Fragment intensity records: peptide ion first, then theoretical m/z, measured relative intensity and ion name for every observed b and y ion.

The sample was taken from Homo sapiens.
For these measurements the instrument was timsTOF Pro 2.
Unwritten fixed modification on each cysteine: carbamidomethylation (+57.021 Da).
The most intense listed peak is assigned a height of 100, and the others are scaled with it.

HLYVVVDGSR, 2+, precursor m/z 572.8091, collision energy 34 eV
251.150	63	b2
319.172	50	y3
414.214	43	b3
513.282	24	b4
533.268	35	y5
612.350	27	b5
632.336	22	y6
731.405	27	y7
826.446	32	b7
894.468	100	y8
1007.552	36	y9

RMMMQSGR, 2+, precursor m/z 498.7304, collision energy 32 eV
419.189	97	b3
447.231	86	y4
550.230	31	b4
578.271	69	y5
678.288	100	b5
709.312	34	y6
822.342	60	b7
840.352	29	y7

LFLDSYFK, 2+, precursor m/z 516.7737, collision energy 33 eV
261.160	27	b2
294.181	42	y2
457.245	28	y3
544.277	29	y4
659.304	36	y5
772.388	100	y6
919.456	22	y7

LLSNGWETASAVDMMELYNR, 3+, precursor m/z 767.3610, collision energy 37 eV
289.162	78	y2
452.225	37	y3
565.309	49	y4
585.768	100	y9^2+
694.352	64	y5
800.394	53	b7
825.392	30	y6
901.441	42	b8
956.433	55	y7
972.479	66	b9

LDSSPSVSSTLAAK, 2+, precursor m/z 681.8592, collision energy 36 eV
229.118	50	b2
316.150	71	b3
403.182	44	b4
590.351	65	y6
677.383	100	y7
776.451	66	y8
863.483	51	y9
960.536	53	y10
1047.568	33	y11
1134.600	56	y12

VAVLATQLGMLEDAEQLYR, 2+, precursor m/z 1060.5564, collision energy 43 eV
270.181	8	b3
338.182	50	y2
451.266	49	y3
454.302	100	b5
579.325	25	y4
683.409	53	b7
708.367	39	y5
779.405	8	y6
796.493	57	b8
853.514	25	b9
894.432	36	y7
984.555	29	b10
1023.474	45	y8
1097.639	58	b11
1136.558	17	y9
1267.599	8	y10
1324.620	56	y11
1412.745	19	b14
1437.704	29	y12
1565.763	27	y13

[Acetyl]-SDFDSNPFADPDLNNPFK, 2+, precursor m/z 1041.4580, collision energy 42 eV
392.145	12	b3
505.277	44	y4
507.172	75	b4
594.204	65	b5
619.320	100	y5
708.247	70	b6
732.404	52	y6
805.300	38	b7
944.484	29	y8
952.368	55	b8
1059.510	39	y9
1130.548	42	y10
1138.432	30	b10
1374.669	42	y12

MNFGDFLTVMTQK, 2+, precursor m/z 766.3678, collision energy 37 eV
246.091	24	b2
275.171	35	y2
376.219	100	y3
393.159	26	b3
450.181	20	b4
507.260	61	y4
565.208	30	b5
606.328	28	y5
707.376	60	y6
712.276	43	b6
820.460	94	y7
825.360	7	b7
926.408	6	b8
967.528	18	y8
1082.555	20	y9
1139.577	25	y10
1156.517	27	b10
1286.645	40	y11

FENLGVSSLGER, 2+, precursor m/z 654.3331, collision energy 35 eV
277.118	50	b2
361.183	11	y3
391.161	47	b3
474.267	45	y4
504.245	17	b4
561.267	21	b5
561.299	24	y5
648.331	41	y6
660.335	12	b6
747.367	9	b7
747.400	33	y7
804.421	100	y8
917.505	10	y9
1031.548	47	y10
1160.591	22	y11

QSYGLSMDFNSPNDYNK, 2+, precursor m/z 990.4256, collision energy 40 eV
216.098	88	b2
379.161	63	b3
424.219	53	y3
549.267	67	b5
636.299	50	b6
750.342	49	y6
767.339	100	b7
837.374	25	y7
882.366	50	b8
951.417	27	y8
1098.485	27	y9
1143.478	89	b10
1213.512	46	y10
1230.510	38	b11
1344.552	32	y11
1431.584	33	y12
1544.669	59	y13
1601.690	25	y14

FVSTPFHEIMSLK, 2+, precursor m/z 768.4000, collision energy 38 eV
247.144	46	b2
334.176	100	b3
347.229	56	y3
478.269	62	y4
591.353	43	y5
720.396	46	y6
857.455	26	y7
1004.523	26	y8
1058.531	49	b9
1101.576	37	y9
1202.624	26	y10
1289.656	38	y11

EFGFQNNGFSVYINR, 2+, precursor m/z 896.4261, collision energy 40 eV
277.118	63	b2
289.162	32	y2
334.140	19	b3
481.208	75	b4
565.309	92	y4
609.267	78	b5
664.378	45	y5
723.310	43	b6
751.410	100	y6
837.353	17	b7
898.478	17	y7
955.500	46	y8
1069.542	19	y9
1128.474	51	b10
1183.585	9	y10
1311.644	17	y11